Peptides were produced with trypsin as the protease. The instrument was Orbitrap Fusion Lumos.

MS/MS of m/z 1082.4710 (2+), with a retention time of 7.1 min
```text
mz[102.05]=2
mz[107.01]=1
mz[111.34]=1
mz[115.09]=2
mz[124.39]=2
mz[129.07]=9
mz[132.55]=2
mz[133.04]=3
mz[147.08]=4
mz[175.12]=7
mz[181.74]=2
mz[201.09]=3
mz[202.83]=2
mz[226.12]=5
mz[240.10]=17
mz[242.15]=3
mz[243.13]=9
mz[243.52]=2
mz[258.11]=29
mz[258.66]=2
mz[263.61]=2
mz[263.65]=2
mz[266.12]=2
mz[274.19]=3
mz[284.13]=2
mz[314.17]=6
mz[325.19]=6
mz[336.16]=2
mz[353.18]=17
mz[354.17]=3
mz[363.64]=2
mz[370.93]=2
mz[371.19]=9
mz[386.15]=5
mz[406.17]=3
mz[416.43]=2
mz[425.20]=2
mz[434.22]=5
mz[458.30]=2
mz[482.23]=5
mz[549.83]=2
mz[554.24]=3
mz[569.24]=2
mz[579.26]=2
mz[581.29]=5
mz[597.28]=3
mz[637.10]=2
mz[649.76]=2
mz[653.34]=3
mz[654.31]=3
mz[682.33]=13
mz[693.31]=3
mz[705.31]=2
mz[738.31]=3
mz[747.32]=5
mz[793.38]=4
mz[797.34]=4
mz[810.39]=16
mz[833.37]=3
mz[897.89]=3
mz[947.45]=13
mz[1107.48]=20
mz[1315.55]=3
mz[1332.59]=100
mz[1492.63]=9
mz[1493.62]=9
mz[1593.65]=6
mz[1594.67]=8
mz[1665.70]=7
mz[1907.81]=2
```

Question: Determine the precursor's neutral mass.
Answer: (m/z − 1.00728) × 2 = 2162.927 Da.

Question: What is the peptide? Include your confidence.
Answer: EQLEATC(+57.02)PQC(+57.02)HQTFC(+57.02)VR, 99%

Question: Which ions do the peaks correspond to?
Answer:
102.05 → a1+
133.04 → imm C(cam)
175.12 → y1+
201.09 → EA internal
226.12 → PQ internal
240.10 → b2-H2O+
242.15 → QL internal
243.13 → LE internal
258.11 → b2+
274.19 → y2+
314.17 → LEA internal
353.18 → b3-H2O+
371.19 → b3+
386.15 → C(+57.02)PQ internal
434.22 → y3+
482.23 → b4-H2O+
554.24 → y8++
581.29 → y4+
654.31 → b6-H2O+
682.33 → y5+
797.34 → y12++
810.39 → y6+
947.45 → y7+
1107.48 → y8+
1332.59 → y10+
1492.63 → y11+
1593.65 → y12+